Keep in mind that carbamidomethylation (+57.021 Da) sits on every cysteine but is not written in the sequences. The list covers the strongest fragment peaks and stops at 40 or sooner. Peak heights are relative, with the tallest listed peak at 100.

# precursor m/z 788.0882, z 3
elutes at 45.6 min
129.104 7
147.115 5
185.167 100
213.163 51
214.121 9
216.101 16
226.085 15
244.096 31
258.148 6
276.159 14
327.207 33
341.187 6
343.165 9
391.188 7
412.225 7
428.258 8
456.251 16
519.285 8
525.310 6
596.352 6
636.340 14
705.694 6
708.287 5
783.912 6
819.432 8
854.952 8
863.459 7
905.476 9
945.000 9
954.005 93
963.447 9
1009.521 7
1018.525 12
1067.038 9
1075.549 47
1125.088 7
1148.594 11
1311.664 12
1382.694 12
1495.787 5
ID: IVNEPTAAALAYGLDKTDKDEK
Probability: 99%
Modifications: none; Molecular formula: C103H168N26O37; Calculated monoisotopic mass: 2361.2064 Da; Matched intensity: 96%; Bond coverage: 17 of 21; Precursor neutral mass: 2361.243 Da; Residues whose order the peaks leave open: G13-D15, K16-D18
Annotation: 185.167 = a2, 954.005 = y18 2+, 213.163 = b2, 1075.549 = y20 2+, 327.207 = b3, 244.096 = int NE, 456.251 = b4, 216.101 = int NE-CO, 226.085 = int NE-H2O, 276.159 = y2, 636.340 = b6-H2O, 1018.525 = y19 2+, 1311.664 = y11, 1382.694 = y12, 1148.594 = y10, 905.476 = y17 2+, 1067.038 = y20-NH3 2+, 945.000 = y18-H2O 2+, 214.121 = int VN, 343.165 = int VNE, 519.285 = y4, 854.952 = y16 2+, 428.258 = a4, 819.432 = y15 2+, 863.459 = y7, 1009.521 = y19-H2O 2+, 412.225 = int PTAAA, 129.104 = y1-H2O, 1125.088 = y21 2+, 391.188 = y3, 341.187 = int PTAA, 525.310 = int PTAAAL, 258.148 = y2-H2O, 783.912 = y14 2+, 1495.787 = y13, 147.115 = y1

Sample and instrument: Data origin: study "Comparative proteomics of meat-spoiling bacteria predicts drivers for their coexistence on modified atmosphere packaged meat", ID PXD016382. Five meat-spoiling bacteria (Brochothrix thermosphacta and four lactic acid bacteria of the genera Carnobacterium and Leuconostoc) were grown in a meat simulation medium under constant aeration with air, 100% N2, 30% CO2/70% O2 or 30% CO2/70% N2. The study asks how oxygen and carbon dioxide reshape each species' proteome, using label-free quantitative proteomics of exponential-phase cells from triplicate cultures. Sample conditions: material: bacterial cells; medium: meat simulation medium; time: exponential growth phase. Digested with trypsin. MS/MS on Q Exactive HF-X, fragmentation by HCD.